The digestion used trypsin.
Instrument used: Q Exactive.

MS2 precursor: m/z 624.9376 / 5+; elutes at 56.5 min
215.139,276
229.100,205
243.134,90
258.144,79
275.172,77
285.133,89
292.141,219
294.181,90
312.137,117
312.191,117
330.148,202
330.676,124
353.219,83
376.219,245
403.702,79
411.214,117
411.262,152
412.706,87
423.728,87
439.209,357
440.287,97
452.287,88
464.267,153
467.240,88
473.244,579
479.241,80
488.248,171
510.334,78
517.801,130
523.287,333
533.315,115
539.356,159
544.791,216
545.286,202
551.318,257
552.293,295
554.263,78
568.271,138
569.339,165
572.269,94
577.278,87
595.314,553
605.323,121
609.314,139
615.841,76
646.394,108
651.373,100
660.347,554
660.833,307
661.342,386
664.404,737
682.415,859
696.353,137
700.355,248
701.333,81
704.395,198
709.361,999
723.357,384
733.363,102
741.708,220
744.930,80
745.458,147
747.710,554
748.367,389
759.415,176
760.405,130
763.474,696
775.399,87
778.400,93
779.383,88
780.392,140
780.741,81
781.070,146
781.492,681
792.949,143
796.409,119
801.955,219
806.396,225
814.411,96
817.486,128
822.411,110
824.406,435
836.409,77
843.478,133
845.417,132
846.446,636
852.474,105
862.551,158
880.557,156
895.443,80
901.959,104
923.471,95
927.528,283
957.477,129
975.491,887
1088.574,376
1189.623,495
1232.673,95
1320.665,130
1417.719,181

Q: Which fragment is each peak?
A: 275.172 y2 +QK; 376.219 y3 +T; 523.287 y4 +F; 660.347 y5 +H; 330.676 y5++; 759.415 y6 +V; 846.446 y7 +S; 423.728 y7++; 975.491 y8 +E; 488.248 y8++; 1088.574 y9 +L; 544.791 y9++; 1189.623 y10 +T; 595.314 y10++; 1320.665 y11 +M; 660.833 y11++; 1417.719 y12 +P; 709.361 y12++; 473.244 y12+++; 845.417 y15++ +GNT; 901.959 y16++ +I; 696.353 y18+++ +HF; 747.710 y20+++ +PG; 243.134 b2 +EL; 682.415 b6; 880.557 b8 +VV; 744.930 b14++; 801.955 b15++ +N; 852.474 b16++ +T; 258.144 y2-NH3; 957.477 y8-H2O; 479.241 y8-H2O++; 700.355 y12-H2O++; 836.409 y15-H2O++; 353.219 b3-H2O; 551.318 b5-H2O; 664.404 b6-H2O; 763.474 b7-H2O; 651.373 b12-NH3++; 792.949 b15-H2O++; 843.478 b16-H2O++; 215.139 a2; 229.100 internal PM; 285.133 internal HF; 292.141 internal PGH; 294.181 internal PTI-H2O; 312.137 internal TPM-H2O; 312.191 internal PTI; 330.148 internal TPM; 411.262 internal PTIV; 439.209 internal PGHF; 440.287 internal LKPT; 510.334 internal PTIVV; 552.293 internal PGHFI; 572.269 internal PMTLE; 609.314 internal PGHFIG; 545.286 y9++ isotope; 661.342 y11++ isotope

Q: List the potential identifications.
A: ELKPTIVVPGHFIGNTPMTLESVHFTQK
Estimated confidence: 99%

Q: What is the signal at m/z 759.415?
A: Peak at m/z 759.415, assigned y6: the last 6 residues (VHFTQK), charge 1+.